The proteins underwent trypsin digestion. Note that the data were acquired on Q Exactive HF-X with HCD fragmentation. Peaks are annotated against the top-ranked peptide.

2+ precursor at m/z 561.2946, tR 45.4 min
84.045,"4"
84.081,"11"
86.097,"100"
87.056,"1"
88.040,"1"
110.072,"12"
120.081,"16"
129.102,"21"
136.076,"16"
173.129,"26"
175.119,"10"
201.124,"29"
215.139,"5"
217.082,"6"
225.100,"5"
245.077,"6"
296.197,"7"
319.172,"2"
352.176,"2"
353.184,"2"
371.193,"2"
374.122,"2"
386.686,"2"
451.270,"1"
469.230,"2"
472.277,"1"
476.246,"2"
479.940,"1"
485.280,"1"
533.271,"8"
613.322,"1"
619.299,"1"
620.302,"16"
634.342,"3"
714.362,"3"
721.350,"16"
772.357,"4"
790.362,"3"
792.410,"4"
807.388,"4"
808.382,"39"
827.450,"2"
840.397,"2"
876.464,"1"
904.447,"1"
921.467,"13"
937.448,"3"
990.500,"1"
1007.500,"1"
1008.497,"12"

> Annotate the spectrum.
mz,ion
86.10,immonium L/I
120.08,immonium F
173.13,a2+
201.12,b2+
296.20,b3-H2O+
352.18,y7-H2O++
476.25,y4+
533.27,y5+
620.30,y6+
721.35,y7+
808.38,y8+
904.45,y9-NH3+
921.47,y9+
1008.50,y10+

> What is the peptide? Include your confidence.
ISISTSGGSFR[Label:13C(6)15N(4)]
Reliability: 0.99

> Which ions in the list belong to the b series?
b2.

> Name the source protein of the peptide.
Keratin, type II cytoskeletal 5 (KRT5, P13647, Homo sapiens), residues 74 to 84.

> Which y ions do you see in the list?
y4, y5, y6, y7, y8, y9 and y10.